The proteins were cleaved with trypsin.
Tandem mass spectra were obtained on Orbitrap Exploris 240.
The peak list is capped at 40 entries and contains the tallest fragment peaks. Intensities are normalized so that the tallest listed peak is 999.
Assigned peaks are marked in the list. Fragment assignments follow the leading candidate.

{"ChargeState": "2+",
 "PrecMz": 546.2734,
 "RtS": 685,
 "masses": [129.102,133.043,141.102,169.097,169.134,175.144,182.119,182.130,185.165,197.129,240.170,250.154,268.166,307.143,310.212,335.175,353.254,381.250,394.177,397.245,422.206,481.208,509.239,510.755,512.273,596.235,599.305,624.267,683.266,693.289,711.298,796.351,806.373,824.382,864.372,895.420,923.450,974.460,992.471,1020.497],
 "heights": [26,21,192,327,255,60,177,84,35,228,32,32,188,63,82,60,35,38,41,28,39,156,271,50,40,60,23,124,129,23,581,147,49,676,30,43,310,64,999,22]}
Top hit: no confident match
Observed mass: 1090.532 Da